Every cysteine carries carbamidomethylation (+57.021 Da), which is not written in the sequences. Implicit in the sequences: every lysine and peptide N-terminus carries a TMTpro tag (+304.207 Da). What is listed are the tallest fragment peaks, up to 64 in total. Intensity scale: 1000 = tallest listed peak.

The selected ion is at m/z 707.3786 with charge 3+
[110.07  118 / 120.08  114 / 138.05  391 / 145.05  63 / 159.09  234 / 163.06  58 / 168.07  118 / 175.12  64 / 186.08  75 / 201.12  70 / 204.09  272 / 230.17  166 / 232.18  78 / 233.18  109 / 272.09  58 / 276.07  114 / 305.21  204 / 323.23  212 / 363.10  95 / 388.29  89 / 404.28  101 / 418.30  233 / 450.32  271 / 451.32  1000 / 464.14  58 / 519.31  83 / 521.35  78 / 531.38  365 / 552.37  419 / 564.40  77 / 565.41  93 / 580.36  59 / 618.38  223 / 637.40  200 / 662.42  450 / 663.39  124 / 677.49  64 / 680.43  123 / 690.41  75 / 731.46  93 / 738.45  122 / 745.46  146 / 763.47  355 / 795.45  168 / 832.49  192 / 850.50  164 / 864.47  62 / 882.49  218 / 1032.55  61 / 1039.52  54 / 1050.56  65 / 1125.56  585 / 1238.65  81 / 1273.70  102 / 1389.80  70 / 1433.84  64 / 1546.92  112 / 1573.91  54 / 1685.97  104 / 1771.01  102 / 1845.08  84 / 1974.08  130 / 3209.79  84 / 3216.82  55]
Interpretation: LLMTSCDLSDQTK (prob. 99%)
Mods: only the fixed ones | Monoisotopic mass: 2119.1150 Da | Explained intensity: 52% | Backbone bonds with an ion: 11 of 12 | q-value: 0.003 | Source protein: cGMP-dependent 3',5'-cyclic phosphodiesterase (Pde2a, Q01062) | Termini: one end was not made by the enzyme
Peak labels: y(1) +K at 451.32; y(2) +T at 552.37; y(3) +Q at 680.43; y(4) +D at 795.45; y(5) +S at 882.49; b(1) +L at 418.30; b(2) +L at 531.38; b(3) +M at 662.42; b(4) +T at 763.47; b(5) +S at 850.50; b(7) +CD at 1125.56; b(8) +L at 1238.65; y(3)-NH3 at 663.39; y(5)-H2O at 864.47; b(4)-H2O at 745.46; b(5)-H2O at 832.49; internal LS at 201.12; internal CD at 276.07; internal SCD at 363.10; internal TSCD at 464.14; cleaved tag at 305.21

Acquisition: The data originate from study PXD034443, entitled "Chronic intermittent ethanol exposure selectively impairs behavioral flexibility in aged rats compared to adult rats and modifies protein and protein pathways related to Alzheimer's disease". The sample was taken from Rattus norvegicus. Experimental condition: material: hippocampus; time: aged (70 weeks old at start); tmt mix: ethanol gavage and water gavage rats; fraction: 9. Proteolysis was carried out with trypsin. Data acquired on Q Exactive HF.